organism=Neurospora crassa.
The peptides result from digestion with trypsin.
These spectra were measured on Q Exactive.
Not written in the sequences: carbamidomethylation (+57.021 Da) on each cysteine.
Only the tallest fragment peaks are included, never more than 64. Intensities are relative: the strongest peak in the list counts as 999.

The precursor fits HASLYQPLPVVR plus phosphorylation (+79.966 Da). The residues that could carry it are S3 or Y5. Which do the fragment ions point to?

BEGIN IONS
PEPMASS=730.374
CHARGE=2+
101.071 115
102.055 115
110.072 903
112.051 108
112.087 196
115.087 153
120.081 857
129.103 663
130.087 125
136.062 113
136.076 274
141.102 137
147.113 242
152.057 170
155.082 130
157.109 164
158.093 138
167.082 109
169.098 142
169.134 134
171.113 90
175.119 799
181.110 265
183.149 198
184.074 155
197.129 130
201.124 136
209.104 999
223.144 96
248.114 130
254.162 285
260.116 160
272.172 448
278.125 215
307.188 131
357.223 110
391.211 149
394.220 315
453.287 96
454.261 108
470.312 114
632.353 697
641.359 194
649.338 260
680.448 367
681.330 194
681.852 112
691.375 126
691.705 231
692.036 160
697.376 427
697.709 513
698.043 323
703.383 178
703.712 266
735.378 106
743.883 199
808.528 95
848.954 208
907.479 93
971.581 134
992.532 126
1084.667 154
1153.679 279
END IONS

The location is S3: HAS(+79.97)LYQPLPVVR. y8 at 971.581 and y9 at 1084.667: consistent with S3, not with Y5.

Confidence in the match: 99%
Peak assignments:
m/z 101.07: imm. Q
m/z 110.07: imm. H
m/z 112.09: imm. R-NH3
m/z 136.08: imm. Y
m/z 157.11: y1-H2O
m/z 158.09: y1-NH3
m/z 175.12: y1
m/z 181.11: a2
m/z 209.10: b2
m/z 278.13: b3-H3PO4
m/z 391.21: b4-H3PO4
m/z 453.29: y4-NH3
m/z 470.31: y4
m/z 680.45: y6
m/z 971.58: y8
m/z 1084.67: y9
m/z 1153.68: y10-H3PO4